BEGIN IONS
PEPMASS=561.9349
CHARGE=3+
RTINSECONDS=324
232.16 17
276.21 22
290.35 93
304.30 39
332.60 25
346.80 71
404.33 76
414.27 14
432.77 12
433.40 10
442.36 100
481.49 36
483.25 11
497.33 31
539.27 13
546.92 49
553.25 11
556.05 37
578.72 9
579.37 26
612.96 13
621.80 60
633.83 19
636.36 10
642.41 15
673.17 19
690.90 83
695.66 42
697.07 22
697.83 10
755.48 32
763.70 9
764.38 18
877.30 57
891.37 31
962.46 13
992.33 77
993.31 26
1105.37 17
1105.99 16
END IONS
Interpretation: [TMTpro]-HHLDGET[Formyl]EEER - high, 85%
Monoisotopic mass: 1682.7821 Da
Explained intensity: 62%
Bond coverage: 8 of 10
Protein: Glutathione S-transferase Mu 1 (Gstm1, P10649)
Taxon: Mus musculus
Measured neutral mass: 1682.783 Da
Annotated peaks:
304.30,y2 +ER
877.30,y7
992.33,y8 +D
1105.37,y9 +L
553.25,y9 2+
621.80,y10 2+ +H
442.36,b1 +[TMTpro]-H
579.37,b2 +H
290.35,b2 2+
404.33,b4 2+ +LD
432.77,b5 2+ +G
497.33,b6 2+ +E
690.90,b9 2+ +T[Formyl]EE
755.48,b10 2+ +E
612.96,y10-H2O 2+
414.27,a1
556.05,p-H2O 3+
993.31,y8 isotope

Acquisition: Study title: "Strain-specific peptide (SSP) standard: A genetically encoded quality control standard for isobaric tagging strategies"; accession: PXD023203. The sample under study is from Mus musculus. Proteolysis: trypsin. Peptides were fragmented with CID and the spectra were recorded on Orbitrap Eclipse. MS2 resolution: low (0.5 m/z tolerance).